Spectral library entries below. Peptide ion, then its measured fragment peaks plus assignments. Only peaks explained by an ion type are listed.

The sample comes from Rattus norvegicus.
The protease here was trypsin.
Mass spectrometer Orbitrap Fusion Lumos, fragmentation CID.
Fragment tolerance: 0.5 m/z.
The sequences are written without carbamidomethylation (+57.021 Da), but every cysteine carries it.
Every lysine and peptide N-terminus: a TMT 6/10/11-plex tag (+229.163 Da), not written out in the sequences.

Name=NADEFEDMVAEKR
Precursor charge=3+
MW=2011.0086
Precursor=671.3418
#m/e|rel. int.|annotation
266.76|2262|y2 2+
344.18|401|b1
415.26|322|b2
481.89|10000|y6 2+
515.39|250|y2-NH3
530.28|2815|b3
531.34|451|b3 isotope
539.49|2167|y7 2+
644.43|422|y3-NH3
645.41|182|y3-NH3 isotope
659.32|1177|b4
660.30|471|b4 isotope
665.69|1749|p-H2O 3+
677.60|312|y9 2+
715.40|759|y4-NH3
716.46|195|y4-NH3 isotope
742.15|4385|y10 2+
788.40|242|b5-H2O
789.47|158|b5-H2O isotope
799.41|275|y11 2+
806.41|679|b5
814.47|323|y5-NH3
831.53|400|y5
835.01|928|y12 2+
919.23|2507|b12 2+
935.36|815|b6
936.40|371|b6 isotope
1050.44|4270|b7
1051.40|2344|b7 isotope
1181.54|485|b8
1182.51|255|b8 isotope
1280.58|249|b9
1351.60|181|b10
1480.66|612|b11
1481.72|409|b11 isotope
END
Posterior probability: 99%

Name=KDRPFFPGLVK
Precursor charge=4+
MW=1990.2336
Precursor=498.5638
#m/e|rel. int.|annotation
376.27|6698|y1
457.24|2783|y2-H2O
475.27|6824|y2
476.30|1385|y2 isotope
588.33|946|y3
625.36|2122|b6 2+
645.43|1946|y4 or y9 2+
702.55|10000|b2 or b8 2+
742.52|757|y5
759.08|8149|b9 2+
END
Posterior probability: 98%

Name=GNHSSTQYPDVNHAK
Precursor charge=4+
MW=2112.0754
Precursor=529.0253
#m/e|rel. int.|annotation
313.23|1055|b4 2+
376.24|869|y1
377.19|121|y1 isotope
399.38|1852|y5 2+
401.26|289|b2
447.29|847|y2
448.38|195|y2 isotope
462.20|825|b7-H2O 2+ or y10-H2O 3+
471.19|449|b7 2+
505.43|1959|y7 2+
520.34|10000|b3-H2O
538.31|362|b3
552.90|762|b8 2+
586.75|1030|y8 2+
658.96|1702|b10 2+
745.09|2144|y11 2+
765.55|518|b12 2+
788.55|375|y12 2+
END
Posterior probability: 99%